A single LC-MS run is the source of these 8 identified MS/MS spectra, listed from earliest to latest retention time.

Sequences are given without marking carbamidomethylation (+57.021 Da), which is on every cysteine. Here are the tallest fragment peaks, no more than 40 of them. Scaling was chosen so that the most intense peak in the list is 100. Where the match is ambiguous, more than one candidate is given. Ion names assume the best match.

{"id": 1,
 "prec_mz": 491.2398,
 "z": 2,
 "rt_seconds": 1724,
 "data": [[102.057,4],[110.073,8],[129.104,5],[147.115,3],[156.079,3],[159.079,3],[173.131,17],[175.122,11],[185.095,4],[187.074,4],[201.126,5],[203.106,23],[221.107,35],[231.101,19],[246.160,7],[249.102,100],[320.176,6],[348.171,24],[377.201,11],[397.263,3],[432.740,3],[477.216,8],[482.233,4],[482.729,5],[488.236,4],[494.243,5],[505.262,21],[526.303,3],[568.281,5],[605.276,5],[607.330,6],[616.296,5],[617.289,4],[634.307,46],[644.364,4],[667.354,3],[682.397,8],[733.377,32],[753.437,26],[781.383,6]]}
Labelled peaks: {"175.12": "y1 +R", "246.16": "y2 +A", "377.20": "y3 +M", "505.26": "y4 +Q", "634.31": "y5 +E", "733.38": "y6 +V", "249.10": "b2 +(-17.03)-QH", "348.17": "b3 +V", "477.22": "b4 +E", "605.28": "b5 +Q", "488.24": "y4-NH3", "616.30": "y5-H2O", "221.11": "a2", "320.18": "a3", "482.23": "precursor-H2O++", "482.73": "precursor-NH3++", "494.24": "HVEQ internal", "102.06": "immonium E", "110.07": "immonium H"}
Putative peptide: (-17.03)-QHVEQMAR (confidence 99%)
Modifications: cyclisation to pyroglutamate on the N-terminus
Theoretical neutral mass: 980.4498 Da
Residues the ladder does not order: Q1-H2

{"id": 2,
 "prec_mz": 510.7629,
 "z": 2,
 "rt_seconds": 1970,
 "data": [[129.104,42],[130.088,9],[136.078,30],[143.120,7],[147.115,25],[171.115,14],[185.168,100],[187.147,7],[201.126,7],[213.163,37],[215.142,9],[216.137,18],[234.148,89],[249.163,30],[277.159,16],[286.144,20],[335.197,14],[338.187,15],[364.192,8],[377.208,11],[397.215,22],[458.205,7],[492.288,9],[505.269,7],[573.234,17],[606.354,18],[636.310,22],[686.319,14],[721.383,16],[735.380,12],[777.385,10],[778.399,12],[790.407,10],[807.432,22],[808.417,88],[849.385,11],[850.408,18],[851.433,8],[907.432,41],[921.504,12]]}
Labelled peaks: {"147.12": "y1 +K", "377.21": "y3 +TE", "505.27": "y4 +Q", "636.31": "y5 +M", "735.38": "y6 +V", "850.41": "y7 +D", "907.43": "y8 +G", "171.12": "b2 +LG", "286.14": "b3 +D", "129.10": "y1-H2O", "130.09": "y1-NH3", "143.12": "a2"}
Putative peptide: LGDVMQTEK (confidence 99%)
Modifications: none
Theoretical neutral mass: 1019.4957 Da
Residues the ladder does not order: T7-E8

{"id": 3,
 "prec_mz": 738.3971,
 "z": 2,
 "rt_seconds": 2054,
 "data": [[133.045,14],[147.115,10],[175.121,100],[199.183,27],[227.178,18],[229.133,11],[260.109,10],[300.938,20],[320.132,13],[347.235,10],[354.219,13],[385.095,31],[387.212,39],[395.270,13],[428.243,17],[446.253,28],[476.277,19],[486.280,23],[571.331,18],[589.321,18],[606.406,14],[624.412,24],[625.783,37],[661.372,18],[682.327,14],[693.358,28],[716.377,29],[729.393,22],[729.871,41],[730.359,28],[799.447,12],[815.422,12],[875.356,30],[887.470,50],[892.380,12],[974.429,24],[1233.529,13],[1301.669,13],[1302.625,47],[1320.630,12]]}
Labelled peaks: {"175.12": "y1 +R", "661.37": "y7", "887.47": "y9 +PE", "320.13": "b3 +SMT", "589.32": "b5 +LR", "815.42": "b7 +PE", "1301.67": "b13", "229.13": "y2-NH3", "729.39": "precursor-H2O++"}
Putative peptide: SMTLRPEGTASVAR (confidence 90%)
Modifications: none
Theoretical neutral mass: 1474.7562 Da
Residues the ladder does not order: S1-T3, L4-R5, P6-E7, G8-A13

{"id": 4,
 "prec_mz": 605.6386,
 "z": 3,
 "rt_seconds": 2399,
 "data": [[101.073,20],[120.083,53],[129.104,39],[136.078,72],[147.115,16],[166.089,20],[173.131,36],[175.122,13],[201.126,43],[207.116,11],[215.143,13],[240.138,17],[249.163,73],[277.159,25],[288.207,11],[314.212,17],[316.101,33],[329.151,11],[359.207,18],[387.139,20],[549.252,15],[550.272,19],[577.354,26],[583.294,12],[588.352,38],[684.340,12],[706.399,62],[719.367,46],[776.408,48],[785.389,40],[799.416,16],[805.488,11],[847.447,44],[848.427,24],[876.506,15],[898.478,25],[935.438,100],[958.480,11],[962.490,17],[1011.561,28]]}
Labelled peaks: {"147.12": "y1 +K", "719.37": "y7", "776.41": "y8 +G", "847.45": "y9 +A", "314.21": "y3-NH3", "958.48": "y10-NH3", "240.14": "b2-H2O", "120.08": "immonium F", "136.08": "immonium Y"}
Putative peptide: EKYGQSFQAGMGAEAIK (confidence 90%)
Modifications: none
Theoretical neutral mass: 1813.8669 Da
Residues the ladder does not order: E1-Q8, M11-I16

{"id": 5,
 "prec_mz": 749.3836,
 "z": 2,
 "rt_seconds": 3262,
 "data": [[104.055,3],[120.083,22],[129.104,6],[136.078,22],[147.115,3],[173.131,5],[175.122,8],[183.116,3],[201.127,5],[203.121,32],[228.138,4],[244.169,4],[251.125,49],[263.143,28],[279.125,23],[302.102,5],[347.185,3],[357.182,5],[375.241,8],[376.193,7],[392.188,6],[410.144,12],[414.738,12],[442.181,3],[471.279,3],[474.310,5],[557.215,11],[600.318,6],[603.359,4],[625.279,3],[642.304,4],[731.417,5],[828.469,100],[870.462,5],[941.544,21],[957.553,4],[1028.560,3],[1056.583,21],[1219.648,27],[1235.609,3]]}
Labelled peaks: {"175.12": "y1 +R", "375.24": "y3 +SI", "474.31": "y4 +V", "603.36": "y5 +E", "731.42": "y6 +Q", "828.47": "y7 +P", "414.74": "y7++", "471.28": "y8++ +L", "1056.58": "y9 +D", "1219.65": "y10 +Y", "442.18": "b3 +FMY", "557.22": "b4 +D", "251.13": "a2", "173.13": "SI-CO internal", "183.12": "SI-H2O internal", "201.13": "SI internal", "357.18": "QEV internal", "392.19": "YDL internal", "410.14": "MYD internal", "104.06": "immonium M", "120.08": "immonium F", "136.08": "immonium Y"}
Putative peptide: FMYDLPQEVSIR (confidence 99%)
Modifications: none
Theoretical neutral mass: 1496.7334 Da
Residues the ladder does not order: F1-M2, S10-I11

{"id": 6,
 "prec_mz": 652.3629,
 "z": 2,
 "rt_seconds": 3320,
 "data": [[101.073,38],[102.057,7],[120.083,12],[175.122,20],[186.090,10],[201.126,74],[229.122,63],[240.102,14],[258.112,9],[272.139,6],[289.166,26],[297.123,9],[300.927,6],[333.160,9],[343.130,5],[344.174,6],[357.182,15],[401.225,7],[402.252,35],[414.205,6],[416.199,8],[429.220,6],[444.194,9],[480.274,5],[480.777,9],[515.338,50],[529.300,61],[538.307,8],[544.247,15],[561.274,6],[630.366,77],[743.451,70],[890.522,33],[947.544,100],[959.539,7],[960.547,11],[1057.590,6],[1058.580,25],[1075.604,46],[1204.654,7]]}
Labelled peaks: {"175.12": "y1 +R", "289.17": "y2 +N", "402.25": "y3 +I", "515.34": "y4 +I", "630.37": "y5 +D", "743.45": "y6 +L", "890.52": "y7 +F", "947.54": "y8 +G", "1075.60": "y9 +Q", "538.31": "y9++", "1204.65": "y10 +E", "229.12": "b2 +VE", "357.18": "b3 +Q", "414.21": "b4 +G", "561.27": "b5 +F", "272.14": "y2-NH3", "1057.59": "y9-H2O", "1058.58": "y9-NH3", "529.30": "y9-H2O++", "544.25": "b5-NH3", "201.13": "a2", "186.09": "QG internal", "240.10": "EQ-H2O internal", "258.11": "EQ internal", "333.16": "QGF internal", "101.07": "immonium Q", "102.06": "immonium E", "120.08": "immonium F"}
Putative peptide: VEQGFLDIINR (confidence 99%)
Modifications: none
Theoretical neutral mass: 1302.6932 Da
Residues the ladder does not order: none

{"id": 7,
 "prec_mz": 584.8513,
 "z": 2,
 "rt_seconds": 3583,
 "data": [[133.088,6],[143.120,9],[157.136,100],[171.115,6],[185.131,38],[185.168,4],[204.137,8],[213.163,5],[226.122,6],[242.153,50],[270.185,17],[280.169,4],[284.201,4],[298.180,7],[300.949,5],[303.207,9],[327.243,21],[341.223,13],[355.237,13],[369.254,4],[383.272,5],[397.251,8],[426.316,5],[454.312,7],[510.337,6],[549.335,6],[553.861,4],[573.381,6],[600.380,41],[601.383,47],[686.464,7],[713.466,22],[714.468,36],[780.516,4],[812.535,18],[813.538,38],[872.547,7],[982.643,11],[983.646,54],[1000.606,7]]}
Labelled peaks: {"573.38": "y5", "686.46": "y6 +I", "872.55": "y7 +W", "1000.61": "y9 +GA", "549.34": "y10++ +P", "226.12": "b3 +APG"}
Putative peptide: APGAWIATLIR (confidence 90%)
Modifications: none
Theoretical neutral mass: 1167.6764 Da
Residues the ladder does not order: A7-R11
Probably mixed in: AIGLVLPSLVGK/2 at m/z 583.89, with b2 185.13, y2 204.14, b3 242.15, y3 303.21, b4 355.24, b5 454.31, y6 600.38, y7 713.47, y8 812.54, y10 982.64

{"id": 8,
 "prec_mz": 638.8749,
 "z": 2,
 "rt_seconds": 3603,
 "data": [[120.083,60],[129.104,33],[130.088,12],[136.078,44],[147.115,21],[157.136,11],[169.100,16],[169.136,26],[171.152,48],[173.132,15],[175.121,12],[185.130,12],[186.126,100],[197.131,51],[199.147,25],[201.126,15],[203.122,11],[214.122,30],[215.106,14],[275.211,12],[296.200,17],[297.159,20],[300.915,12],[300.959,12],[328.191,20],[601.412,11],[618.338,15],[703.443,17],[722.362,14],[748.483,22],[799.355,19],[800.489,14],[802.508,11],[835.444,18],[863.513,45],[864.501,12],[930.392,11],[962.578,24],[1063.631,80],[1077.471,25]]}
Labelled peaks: {"175.12": "y1 +R", "601.41": "y5", "748.48": "y6 +F", "863.51": "y7 +D", "962.58": "y8 +V", "1063.63": "y9 +T", "214.12": "b2 +NV", "297.16": "b3-H2O", "186.13": "a2", "173.13": "VT-CO internal", "201.13": "VT internal", "215.11": "VD internal", "120.08": "immonium F"}
Putative peptide: NVTVDFLVTLR (confidence 99%)
Modifications: none
Theoretical neutral mass: 1275.7187 Da
Residues the ladder does not order: N1-V2, L7-L10

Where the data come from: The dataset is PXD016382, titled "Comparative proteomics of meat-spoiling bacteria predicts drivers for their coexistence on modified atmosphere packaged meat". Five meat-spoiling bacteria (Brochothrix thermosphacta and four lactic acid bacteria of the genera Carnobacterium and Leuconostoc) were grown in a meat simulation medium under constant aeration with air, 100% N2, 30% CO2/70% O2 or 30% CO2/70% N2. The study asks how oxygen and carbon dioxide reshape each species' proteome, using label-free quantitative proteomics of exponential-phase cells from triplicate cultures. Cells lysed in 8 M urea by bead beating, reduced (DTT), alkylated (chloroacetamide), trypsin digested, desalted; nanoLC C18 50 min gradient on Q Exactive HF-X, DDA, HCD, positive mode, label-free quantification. Conditions of this sample: material: bacterial cells; medium: meat simulation medium; time: exponential growth phase. The digest was prepared with trypsin. Which instrument and fragmentation? Q Exactive HF-X and HCD.